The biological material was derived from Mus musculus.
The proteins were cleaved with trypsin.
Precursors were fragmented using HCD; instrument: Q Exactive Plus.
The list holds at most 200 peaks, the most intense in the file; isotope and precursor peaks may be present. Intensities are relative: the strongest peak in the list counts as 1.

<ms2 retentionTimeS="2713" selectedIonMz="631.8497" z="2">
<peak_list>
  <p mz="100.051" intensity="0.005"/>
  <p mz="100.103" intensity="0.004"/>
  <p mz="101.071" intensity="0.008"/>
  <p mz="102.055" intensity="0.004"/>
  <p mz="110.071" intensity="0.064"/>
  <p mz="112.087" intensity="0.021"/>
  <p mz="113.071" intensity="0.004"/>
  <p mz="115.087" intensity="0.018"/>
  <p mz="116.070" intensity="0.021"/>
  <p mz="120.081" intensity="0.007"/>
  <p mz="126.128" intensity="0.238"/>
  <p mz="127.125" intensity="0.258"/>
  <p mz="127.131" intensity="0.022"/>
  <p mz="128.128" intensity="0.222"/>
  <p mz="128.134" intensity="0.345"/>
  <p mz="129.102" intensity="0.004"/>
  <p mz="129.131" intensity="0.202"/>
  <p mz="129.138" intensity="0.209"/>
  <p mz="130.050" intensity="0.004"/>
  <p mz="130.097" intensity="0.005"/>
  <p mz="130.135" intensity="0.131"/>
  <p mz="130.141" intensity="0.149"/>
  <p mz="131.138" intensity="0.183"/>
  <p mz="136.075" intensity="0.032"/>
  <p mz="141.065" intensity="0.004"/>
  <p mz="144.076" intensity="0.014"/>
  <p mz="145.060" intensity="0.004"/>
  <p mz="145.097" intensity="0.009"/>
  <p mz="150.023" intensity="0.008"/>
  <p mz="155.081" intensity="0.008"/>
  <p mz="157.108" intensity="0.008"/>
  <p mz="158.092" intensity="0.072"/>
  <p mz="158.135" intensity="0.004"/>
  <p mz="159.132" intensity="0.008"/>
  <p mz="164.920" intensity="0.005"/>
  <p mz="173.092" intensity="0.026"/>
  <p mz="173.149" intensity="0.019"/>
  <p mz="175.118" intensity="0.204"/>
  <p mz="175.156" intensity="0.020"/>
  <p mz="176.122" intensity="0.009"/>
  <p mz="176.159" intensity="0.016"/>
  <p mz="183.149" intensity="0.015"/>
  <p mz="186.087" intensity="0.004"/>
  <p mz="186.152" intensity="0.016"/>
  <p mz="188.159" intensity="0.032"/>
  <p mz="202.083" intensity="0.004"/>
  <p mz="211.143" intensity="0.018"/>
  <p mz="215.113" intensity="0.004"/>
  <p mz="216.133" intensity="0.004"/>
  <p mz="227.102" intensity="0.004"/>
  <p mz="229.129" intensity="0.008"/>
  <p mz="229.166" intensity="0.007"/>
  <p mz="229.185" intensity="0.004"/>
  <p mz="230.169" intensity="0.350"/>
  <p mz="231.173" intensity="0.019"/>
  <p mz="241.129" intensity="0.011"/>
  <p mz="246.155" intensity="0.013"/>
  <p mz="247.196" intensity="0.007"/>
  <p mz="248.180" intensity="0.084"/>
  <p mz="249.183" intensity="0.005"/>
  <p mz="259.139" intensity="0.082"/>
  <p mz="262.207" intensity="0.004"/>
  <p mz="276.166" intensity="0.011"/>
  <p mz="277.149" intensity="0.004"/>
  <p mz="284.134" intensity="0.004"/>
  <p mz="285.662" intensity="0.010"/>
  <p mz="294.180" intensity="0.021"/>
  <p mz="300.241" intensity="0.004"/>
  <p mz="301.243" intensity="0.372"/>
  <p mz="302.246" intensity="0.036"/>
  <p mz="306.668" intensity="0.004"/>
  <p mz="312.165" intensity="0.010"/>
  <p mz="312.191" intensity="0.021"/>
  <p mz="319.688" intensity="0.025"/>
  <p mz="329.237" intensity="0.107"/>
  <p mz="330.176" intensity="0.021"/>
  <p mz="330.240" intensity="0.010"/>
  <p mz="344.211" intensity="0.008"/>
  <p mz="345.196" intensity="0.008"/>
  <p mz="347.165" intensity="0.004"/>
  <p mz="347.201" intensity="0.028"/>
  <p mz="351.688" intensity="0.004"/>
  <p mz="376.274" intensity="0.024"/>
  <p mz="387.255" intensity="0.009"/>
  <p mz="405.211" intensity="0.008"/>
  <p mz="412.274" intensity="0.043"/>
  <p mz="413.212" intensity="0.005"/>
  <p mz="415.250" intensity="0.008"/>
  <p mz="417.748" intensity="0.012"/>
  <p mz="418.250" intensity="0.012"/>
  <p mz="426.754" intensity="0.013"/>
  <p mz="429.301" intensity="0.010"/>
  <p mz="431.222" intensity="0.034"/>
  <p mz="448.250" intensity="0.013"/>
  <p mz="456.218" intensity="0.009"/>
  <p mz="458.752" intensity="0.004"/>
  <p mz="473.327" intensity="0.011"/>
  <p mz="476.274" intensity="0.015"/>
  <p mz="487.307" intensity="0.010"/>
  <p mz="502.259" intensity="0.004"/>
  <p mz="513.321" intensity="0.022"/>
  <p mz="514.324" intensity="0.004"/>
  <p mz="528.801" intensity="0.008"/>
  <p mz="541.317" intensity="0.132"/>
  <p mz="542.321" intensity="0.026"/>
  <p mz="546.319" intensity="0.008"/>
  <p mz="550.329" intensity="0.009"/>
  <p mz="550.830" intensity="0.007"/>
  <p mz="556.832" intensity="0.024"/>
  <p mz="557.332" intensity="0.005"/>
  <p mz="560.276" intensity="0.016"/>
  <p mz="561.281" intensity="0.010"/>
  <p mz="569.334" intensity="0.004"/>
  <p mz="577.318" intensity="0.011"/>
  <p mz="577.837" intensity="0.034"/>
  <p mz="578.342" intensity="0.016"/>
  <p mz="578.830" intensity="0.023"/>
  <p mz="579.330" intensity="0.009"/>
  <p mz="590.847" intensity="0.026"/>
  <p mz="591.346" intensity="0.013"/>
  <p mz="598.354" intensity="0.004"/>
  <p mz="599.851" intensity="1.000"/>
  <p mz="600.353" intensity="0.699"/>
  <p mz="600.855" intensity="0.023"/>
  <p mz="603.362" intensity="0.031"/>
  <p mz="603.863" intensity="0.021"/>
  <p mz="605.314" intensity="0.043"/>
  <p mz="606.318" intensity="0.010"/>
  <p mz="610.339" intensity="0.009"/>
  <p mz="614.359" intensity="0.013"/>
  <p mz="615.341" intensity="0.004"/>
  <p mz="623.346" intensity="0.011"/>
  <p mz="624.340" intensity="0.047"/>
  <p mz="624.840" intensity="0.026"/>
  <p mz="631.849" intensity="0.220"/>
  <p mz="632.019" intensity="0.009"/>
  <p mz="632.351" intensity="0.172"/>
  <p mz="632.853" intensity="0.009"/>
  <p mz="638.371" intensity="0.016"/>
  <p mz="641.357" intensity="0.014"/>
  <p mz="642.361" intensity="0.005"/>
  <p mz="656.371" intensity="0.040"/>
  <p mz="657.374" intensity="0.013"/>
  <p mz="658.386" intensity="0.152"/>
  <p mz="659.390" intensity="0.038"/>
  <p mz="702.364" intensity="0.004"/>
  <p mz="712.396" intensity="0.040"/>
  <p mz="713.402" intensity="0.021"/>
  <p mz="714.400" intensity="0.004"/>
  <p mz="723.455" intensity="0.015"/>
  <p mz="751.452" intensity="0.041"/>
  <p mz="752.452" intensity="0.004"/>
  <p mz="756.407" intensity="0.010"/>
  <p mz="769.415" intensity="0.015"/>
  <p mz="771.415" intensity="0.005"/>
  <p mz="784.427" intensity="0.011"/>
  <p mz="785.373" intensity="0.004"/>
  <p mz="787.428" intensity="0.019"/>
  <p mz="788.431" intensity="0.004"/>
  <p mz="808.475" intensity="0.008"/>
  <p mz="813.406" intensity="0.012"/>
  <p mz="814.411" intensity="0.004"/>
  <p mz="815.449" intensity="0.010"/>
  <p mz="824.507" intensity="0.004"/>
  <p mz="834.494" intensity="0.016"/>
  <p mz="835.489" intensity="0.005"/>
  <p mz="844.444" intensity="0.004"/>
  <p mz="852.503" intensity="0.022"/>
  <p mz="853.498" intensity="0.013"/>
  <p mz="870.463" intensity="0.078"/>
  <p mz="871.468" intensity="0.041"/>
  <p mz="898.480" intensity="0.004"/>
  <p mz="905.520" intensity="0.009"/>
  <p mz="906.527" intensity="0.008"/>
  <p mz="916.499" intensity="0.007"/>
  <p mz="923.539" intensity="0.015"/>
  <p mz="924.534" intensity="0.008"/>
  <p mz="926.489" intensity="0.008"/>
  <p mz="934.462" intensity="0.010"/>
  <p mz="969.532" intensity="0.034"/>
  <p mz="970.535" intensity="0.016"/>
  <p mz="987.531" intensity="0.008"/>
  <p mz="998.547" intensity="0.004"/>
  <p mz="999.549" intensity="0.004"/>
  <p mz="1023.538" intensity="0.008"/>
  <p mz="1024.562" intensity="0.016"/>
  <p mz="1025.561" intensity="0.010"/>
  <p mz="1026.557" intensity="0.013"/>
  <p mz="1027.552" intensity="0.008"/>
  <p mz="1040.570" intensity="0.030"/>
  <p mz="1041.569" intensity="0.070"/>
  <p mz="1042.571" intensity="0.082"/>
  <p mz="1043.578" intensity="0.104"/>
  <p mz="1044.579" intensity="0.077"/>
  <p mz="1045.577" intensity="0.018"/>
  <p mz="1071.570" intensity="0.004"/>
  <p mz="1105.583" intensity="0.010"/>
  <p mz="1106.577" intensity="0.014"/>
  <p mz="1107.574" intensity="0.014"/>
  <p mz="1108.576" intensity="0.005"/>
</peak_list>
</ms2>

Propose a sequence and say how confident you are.
[TMT6plex]-VM[Oxidation]EPLTATR (99%)

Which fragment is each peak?
175.118: y1, 276.166: y2, 347.201: y3, 448.250: y4, 658.386: y6, 787.428: y7, 934.462: y8, 329.237: b1, 476.274: b2, 605.314: b3, 702.364: b4, 815.449: b5, 916.499: b6, 987.531: b7, 157.108: y1-H2O, 158.092: y1-NH3, 259.139: y2-NH3, 330.176: y3-NH3, 431.222: y4-NH3, 641.357: y6-NH3, 769.415: y7-H2O, 870.463: y8-CH4SO, 412.274: b2-CH4SO, 541.317: b3-CH4SO, 638.371: b4-CH4SO, 751.452: b5-CH4SO, 852.503: b6-CH4SO, 898.480: b6-H2O, 923.539: b7-CH4SO, 969.532: b7-H2O, 301.243: a1, 577.318: a3, 599.851: precursor-CH4SO++, 631.849: precursor++, 294.180: internal PLT-H2O, 312.191: internal PLT, 102.055: imm E, 112.087: imm R-NH3, 230.169: cleaved tag, 126.128: reporter, 127.125: reporter, 127.131: reporter, 128.128: reporter, 128.134: reporter, 129.131: reporter, 129.138: reporter, 130.135: reporter, 130.141: reporter, 131.138: reporter, 176.122: y1 13C, 231.173: cleaved tag 13C, 302.246: a1 13C, 330.240: b1 13C, 542.321: b3-CH4SO 13C, 600.353: precursor-CH4SO++ 13C, 600.855: precursor-CH4SO++ 13C2, 606.318: b3 13C, 632.351: precursor++ 13C, 632.853: precursor++ 13C2, 642.361: y6-NH3 13C, 659.390: y6 13C, 752.452: b5-CH4SO 13C, 788.431: y7 13C, 871.468: y8-CH4SO 13C, 970.535: b7-H2O 13C

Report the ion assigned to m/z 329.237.
m/z 329.237: b1, the first residue (V), charge 1+.